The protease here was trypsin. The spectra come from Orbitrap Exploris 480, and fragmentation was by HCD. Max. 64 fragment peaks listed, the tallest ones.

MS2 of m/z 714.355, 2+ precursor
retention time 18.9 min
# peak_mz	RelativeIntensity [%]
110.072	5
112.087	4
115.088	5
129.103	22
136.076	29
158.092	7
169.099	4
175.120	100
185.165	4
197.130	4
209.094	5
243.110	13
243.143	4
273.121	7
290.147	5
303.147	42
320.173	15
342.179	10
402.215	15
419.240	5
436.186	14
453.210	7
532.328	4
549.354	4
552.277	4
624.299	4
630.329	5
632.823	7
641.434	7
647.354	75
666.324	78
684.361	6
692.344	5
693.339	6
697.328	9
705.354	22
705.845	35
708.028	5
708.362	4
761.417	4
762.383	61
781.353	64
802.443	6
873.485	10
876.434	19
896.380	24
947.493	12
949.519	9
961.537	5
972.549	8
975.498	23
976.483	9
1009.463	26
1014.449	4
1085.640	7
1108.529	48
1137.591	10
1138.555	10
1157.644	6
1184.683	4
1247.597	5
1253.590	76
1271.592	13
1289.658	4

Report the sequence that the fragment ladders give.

For precursor m/z 714.355 and charge 2+: neutral mass 1426.695 Da.

In the y series, reading runs from the C-terminus and begins at water plus a proton (19.018):
y1 175.120: +156.102 = R
y2 290.147: +115.027 = D
y3 453.210: +163.063 = Y
y4 552.277: +99.067 = V
y5 666.324: +114.047 = N
y6 781.353: +115.029 = D
y7 896.380: +115.027 = D
y8 1009.463: +113.083 = L/I
y9 1108.529: +99.066 = V
From the end of the y ladder to the whole peptide (MH+): 319.17 = a gap consistent with R + Y

b ladder (N-terminus first), start = proton (1.007):
b2 320.173: +319.166 = a gap consistent with R + Y
b3 419.240: +99.067 = V
b4 532.328: +113.088 = L/I
b5 647.354: +115.026 = D
b6 762.383: +115.029 = D
b7 876.434: +114.051 = N
b8 975.498: +99.064 = V
b9 1138.555: +163.057 = Y
b10 1253.590: +115.035 = D
Going from the last b ion to the whole peptide (MH+ minus water): 156.10 = R

Reading, N- to C-terminus: [319.166]VLDDNVYDR (unresolved stretches are given as masses). Leu and Ile weigh the same, so both are written L.

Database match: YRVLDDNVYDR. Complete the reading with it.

319.166 Da is YR, whose residues add up to 319.164.
The peptide's calculated mass is 1426.684 Da.

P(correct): 99%
Annotated peaks: 112.09 is imm. R-NH3, 136.08 is imm. Y, 158.09 is y1-NH3, 175.12 is y1, 273.12 is y2-NH3, 290.15 is y2, 303.15 is b2-NH3, 320.17 is b2, 402.22 is b3-NH3, 419.24 is b3, 436.19 is y3-NH3, 453.21 is y3, 532.33 is b4, 552.28 is y4, 624.30 is y10-NH3++, 630.33 is b5-NH3, 632.82 is y10++, 647.35 is b5, 666.32 is y5, 705.35 is precursor-H2O++, 705.85 is precursor-NH3++, 762.38 is b6, 781.35 is y6, 876.43 is b7, 896.38 is y7, 947.49 is a8, 975.50 is b8, 1009.46 is y8, 1108.53 is y9, 1138.56 is b9, 1247.60 is y10-NH3, 1253.59 is b10
Likely co-fragmented peptide: NQVIVAPTTAAVSR, charge 2, m/z 713.91; its peaks: 243.11 is b2, 342.18 is b3, 802.44 is y8, 873.49 is y9, 972.55 is y10, 1085.64 is y11